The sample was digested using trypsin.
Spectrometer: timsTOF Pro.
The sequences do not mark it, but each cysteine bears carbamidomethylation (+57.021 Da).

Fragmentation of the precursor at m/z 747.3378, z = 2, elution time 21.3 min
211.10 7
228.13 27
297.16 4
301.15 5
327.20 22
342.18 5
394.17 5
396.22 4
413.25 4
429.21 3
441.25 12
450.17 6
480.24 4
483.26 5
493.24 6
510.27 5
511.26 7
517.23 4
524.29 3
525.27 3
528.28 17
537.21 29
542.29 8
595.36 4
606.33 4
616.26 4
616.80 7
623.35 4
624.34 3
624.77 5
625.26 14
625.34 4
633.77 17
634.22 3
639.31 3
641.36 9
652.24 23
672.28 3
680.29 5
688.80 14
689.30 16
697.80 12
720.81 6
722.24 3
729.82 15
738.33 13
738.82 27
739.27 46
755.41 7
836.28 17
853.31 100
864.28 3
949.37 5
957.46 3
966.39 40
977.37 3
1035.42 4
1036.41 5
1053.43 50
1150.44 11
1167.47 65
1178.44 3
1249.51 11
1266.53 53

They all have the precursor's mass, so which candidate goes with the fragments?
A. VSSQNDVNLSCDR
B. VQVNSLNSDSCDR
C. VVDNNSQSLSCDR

B, VQVNSLNSDSCDR.

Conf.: 0.99
Fragment annotation: 450.17 = y3+ +CDR | 537.21 = y4+ +S | 652.24 = y5+ +D | 739.27 = y6+ +S | 853.31 = y7+ +N | 966.39 = y8+ +L | 1053.43 = y9+ +S | 1167.47 = y10+ +N | 1266.53 = y11+ +V | 633.77 = y11++ | 697.80 = y12++ +Q | 228.13 = b2+ +VQ | 327.20 = b3+ +V | 441.25 = b4+ +N | 528.28 = b5+ +S | 641.36 = b6+ +L | 755.41 = b7+ +N | 957.46 = b9+ +SD | 634.22 = y5-H2O+ | 722.24 = y6-NH3+ | 836.28 = y7-NH3+ | 949.37 = y8-NH3+ | 1035.42 = y9-H2O+ | 1036.41 = y9-NH3+ | 1150.44 = y10-NH3+ | 1249.51 = y11-NH3+ | 624.77 = y11-H2O++ | 625.26 = y11-NH3++ | 688.80 = y12-H2O++ | 510.27 = b5-H2O+ | 623.35 = b6-H2O+ | 624.34 = b6-NH3+ | 413.25 = a4+ | 738.33 = precursor-H2O++ | 738.82 = precursor-NH3++ | 301.15 = VNS internal | 342.18 = QVN internal | 429.21 = QVNS internal | 689.30 = y12-H2O++ isotope